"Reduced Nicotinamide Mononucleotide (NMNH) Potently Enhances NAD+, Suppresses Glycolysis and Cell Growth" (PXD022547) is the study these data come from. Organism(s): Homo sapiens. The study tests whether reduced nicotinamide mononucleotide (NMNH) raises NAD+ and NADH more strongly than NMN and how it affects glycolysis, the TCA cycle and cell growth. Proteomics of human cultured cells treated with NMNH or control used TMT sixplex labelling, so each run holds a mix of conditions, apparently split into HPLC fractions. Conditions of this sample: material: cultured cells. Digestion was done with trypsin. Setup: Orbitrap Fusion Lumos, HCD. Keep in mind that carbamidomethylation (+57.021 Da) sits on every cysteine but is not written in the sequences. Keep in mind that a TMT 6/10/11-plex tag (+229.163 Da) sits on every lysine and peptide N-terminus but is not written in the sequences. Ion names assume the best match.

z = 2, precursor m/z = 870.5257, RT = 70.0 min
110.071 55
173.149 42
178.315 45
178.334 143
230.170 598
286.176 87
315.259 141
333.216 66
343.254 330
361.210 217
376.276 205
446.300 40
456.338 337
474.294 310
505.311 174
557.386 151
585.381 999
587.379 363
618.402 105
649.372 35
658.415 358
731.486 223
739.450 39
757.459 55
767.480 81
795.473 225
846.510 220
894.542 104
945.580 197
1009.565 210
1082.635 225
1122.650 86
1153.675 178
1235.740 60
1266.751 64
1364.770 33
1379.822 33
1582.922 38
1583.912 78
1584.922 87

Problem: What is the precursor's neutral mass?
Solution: Applying (m/z − 1.00728) × 2 yields 1739.037 Da.

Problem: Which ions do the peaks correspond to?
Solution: 376.276 (y1) | 618.402 (y3) | 731.486 (y4) | 846.510 (y5) | 945.580 (y6) | 1082.635 (y7) | 1153.675 (y8) | 1266.751 (y9) | 361.210 (b1) | 474.294 (b2) | 587.379 (b3) | 658.415 (b4) | 795.473 (b5) | 894.542 (b6) | 1009.565 (b7) | 1122.650 (b8) | 1235.740 (b9) | 1364.770 (b10) | 333.216 (a1) | 446.300 (a2) | 767.480 (a5) | 110.071 (imm H) | 230.170 (whole tag)

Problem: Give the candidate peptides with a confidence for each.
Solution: MLLAHVDLIEK, 0.99

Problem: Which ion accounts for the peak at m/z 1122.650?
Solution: The ion at m/z 1122.650 is b8, corresponding to the first 8 residues (MLLAHVDL), charge 1+.

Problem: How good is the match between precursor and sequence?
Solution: The calculated value is m/z 870.5283, and the resulting error is -3.0 ppm.

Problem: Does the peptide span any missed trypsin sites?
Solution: Missed sites: 0.

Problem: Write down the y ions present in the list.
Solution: y1, y3, y4, y5, y6, y7, y8 and y9.